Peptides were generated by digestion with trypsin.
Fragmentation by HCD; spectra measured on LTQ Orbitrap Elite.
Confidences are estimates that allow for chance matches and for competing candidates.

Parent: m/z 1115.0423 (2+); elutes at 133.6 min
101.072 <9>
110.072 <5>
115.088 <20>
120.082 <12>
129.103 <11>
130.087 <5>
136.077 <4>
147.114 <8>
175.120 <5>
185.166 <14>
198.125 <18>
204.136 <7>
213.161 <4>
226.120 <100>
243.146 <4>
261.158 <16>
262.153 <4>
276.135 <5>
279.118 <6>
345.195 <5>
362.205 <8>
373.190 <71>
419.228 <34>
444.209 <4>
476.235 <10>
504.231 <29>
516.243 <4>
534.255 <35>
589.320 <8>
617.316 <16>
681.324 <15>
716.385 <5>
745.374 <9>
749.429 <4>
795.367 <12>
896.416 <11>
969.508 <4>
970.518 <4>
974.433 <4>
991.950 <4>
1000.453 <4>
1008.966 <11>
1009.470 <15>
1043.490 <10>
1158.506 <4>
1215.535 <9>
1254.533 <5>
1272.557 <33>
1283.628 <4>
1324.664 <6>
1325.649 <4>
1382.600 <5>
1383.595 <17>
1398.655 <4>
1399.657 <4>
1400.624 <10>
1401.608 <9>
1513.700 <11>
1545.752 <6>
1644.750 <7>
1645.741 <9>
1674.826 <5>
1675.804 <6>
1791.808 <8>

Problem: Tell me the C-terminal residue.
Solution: It is lysine (K).

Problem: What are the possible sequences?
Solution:
1. VIPQFMLQGGDFTNFN[Deamidated]GTGGK: near certain

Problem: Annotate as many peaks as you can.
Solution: 147.114 is y1, 204.136 is y2, 261.158 is y3, 362.205 is y4, 419.228 is y5, 534.255 is y6, 681.324 is y7, 795.367 is y8, 896.416 is y9, 1043.490 is y10, 1158.506 is y11, 1215.535 is y12, 1272.557 is y13, 1400.624 is y14, 1513.700 is y15, 1644.750 is y16, 1791.808 is y17, 1008.966 is y19(2+), 213.161 is b2, 716.385 is b6, 129.103 is y1-H2O, 130.087 is y1-NH3, 243.146 is y3-H2O, 516.243 is y6-H2O, 1382.600 is y14-H2O, 1383.595 is y14-NH3, 1000.453 is y19-NH3(2+), 185.166 is a2, 198.125 is int. PQ-CO, 226.120 is int. PQ, 276.135 is int. QF, 279.118 is int. FM, 373.190 is int. PQF, 504.231 is int. PQFM, 617.316 is int. PQFML, 745.374 is int. PQFMLQ, 101.072 is imm(Q), 120.082 is imm(F), 1009.470 is y19(2+) M+1, 1645.741 is y16 M+1